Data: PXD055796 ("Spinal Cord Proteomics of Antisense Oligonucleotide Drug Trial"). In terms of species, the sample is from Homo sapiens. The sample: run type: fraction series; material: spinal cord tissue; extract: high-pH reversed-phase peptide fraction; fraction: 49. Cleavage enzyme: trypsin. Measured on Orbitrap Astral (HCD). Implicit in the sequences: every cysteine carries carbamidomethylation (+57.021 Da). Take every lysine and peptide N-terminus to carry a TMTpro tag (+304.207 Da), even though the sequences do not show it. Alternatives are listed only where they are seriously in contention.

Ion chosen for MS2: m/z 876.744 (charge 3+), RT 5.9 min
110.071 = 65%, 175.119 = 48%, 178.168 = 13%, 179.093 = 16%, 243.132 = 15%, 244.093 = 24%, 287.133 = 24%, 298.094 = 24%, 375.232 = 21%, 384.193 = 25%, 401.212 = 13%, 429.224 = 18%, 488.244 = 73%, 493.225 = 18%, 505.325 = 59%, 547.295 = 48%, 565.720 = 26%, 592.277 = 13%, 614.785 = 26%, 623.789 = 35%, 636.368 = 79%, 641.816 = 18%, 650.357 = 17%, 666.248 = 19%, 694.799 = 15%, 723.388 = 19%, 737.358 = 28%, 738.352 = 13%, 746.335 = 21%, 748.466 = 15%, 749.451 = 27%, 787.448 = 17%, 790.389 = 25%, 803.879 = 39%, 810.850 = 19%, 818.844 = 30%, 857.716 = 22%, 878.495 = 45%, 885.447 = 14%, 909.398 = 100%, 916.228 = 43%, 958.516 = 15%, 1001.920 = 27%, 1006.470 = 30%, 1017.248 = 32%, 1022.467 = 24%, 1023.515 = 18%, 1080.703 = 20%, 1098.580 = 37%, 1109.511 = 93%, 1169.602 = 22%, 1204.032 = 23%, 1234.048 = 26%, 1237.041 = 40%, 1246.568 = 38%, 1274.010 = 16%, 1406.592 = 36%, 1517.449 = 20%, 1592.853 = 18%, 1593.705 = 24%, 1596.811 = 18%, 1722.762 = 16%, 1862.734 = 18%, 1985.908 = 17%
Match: SLMLENTECHSIYEESPER
Certainty: confident, 99%
Molecular formula: C104[13C]7H175N27[15N]2O40S2; Monoisotopic mass: 2627.2168 Da; Explained intensity: 56%; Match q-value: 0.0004; Source protein: WD repeat-containing protein 47 (WDR47, O94967); Residues: 359-377; Taxon: Homo sapiens; Stretches of unproven order: S1-L2, T7-E8, P17-E18
Interpreted peaks: 110.071 H immonium, 175.119 y1, 243.132 internal LE, 244.093 internal EN, 287.133 y2-NH3, 298.094 internal CH, 384.193 y3-NH3, 401.212 y3, 488.244 y4, 493.225 internal SIYE, 505.325 b2, 614.785 y10-H2O++, 623.789 y10++, 636.368 b3, 694.799 y11-H2O++, 746.335 y6, 749.451 b4, 803.879 b11++, 818.844 y13++, 878.495 b5, 909.398 y7, 1006.470 b14++, 1022.467 y8, 1109.511 y9, 1246.568 y10, 1406.592 y11, 1862.734 y15-NH3